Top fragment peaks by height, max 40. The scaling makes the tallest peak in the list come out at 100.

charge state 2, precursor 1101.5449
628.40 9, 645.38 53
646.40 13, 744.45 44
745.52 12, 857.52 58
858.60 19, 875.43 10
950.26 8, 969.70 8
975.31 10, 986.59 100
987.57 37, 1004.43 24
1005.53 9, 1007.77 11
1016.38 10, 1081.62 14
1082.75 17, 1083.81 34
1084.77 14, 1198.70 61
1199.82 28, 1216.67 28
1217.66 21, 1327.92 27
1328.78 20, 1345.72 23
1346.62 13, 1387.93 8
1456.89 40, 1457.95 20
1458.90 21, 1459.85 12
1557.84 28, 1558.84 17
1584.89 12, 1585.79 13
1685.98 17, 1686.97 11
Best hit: AVDC(cam)ATQEEVIELVNNYVK(+8)
Estimated probability: 99%
Chemical formula: C88[13C]6H152N22[15N]2O34S
Precursor mass error: -0.6 ppm
Cleavages seen: 9 of 18
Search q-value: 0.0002
Measured neutral mass: 2201.075 Da
What each peak is:
  628.40 y5-NH3
  645.38 y5
  646.40 y5 M+1
  744.45 y6
  745.52 y6 M+1
  857.52 y7
  858.60 y7 M+1
  875.43 b8
  950.26 y16-H2O++
  969.70 y8-NH3
  986.59 y8
  987.57 y8 M+1
  1004.43 b9
  1005.53 b9 M+1
  1007.77 y17-H2O++
  1081.62 y9-H2O
  1082.75 y9-NH3
  1198.70 y10
  1199.82 y10 M+1
  1216.67 b11
  1217.66 b11 M+1
  1327.92 y11
  1328.78 y11 M+1
  1345.72 b12
  1346.62 b12 M+1
  1456.89 y12
  1457.95 y12 M+1
  1458.90 b13
  1459.85 b13 M+1
  1557.84 b14
  1558.84 b14 M+1
  1584.89 y13
  1585.79 y13 M+1
  1685.98 y14
  1686.97 y14 M+1

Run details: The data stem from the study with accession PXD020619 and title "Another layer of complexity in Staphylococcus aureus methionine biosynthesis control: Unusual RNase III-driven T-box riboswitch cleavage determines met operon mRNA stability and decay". Organism(s): Staphylococcus aureus subsp. aureus str. Newman. Glass-bead lysis, TCEP reduction, iodoacetamide alkylation, tryptic in-solution digest, C18 ZipTip desalting; nanoLC (20 cm C18, 180 min acetonitrile gradient) on Orbitrap Elite/Velos Pro, full scan at 60,000 resolution, top-20 CID MS/MS in ion trap. enzyme=trypsin. MS2 fragmentation method: CID. The fragment scans are low resolution (about ±0.5 m/z).